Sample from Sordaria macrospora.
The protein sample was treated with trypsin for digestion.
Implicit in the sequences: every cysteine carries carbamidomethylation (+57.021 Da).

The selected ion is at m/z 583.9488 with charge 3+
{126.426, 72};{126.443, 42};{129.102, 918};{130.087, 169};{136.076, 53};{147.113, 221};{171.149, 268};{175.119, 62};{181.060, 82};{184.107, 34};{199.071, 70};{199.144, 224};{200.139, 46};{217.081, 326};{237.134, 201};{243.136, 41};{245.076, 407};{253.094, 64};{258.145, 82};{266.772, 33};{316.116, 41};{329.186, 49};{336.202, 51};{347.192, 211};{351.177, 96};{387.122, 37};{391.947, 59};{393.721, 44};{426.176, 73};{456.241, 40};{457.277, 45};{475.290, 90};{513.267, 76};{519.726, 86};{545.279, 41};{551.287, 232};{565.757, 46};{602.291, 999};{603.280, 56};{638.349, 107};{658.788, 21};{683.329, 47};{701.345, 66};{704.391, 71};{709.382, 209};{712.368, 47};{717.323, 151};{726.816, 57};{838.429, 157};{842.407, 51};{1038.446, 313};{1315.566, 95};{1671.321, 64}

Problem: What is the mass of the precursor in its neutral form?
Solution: 1748.825 Da, which is the difference m/z − 1.00728 multiplied by 3.

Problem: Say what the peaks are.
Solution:
m/z 136.076: immonium Y
m/z 171.149: a2
m/z 175.119: y1
m/z 199.144: b2
m/z 336.202: int. VVH
m/z 351.177: int. VHN
m/z 519.726: y9++
m/z 602.291: y5
m/z 712.368: b6
m/z 717.323: y6
m/z 726.816: y12++
m/z 1038.446: y9
m/z 1315.566: y11

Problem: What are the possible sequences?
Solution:
  VVVHNYPSHDPESNR: high, 99%

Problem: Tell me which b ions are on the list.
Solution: b2 and b6.

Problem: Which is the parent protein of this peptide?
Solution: DUF1749-domain-containing protein (SMACR_12611, A0A8S8ZPE4), residues 14 to 28.

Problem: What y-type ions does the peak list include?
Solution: y1, y5, y6, y9, y11 and y12.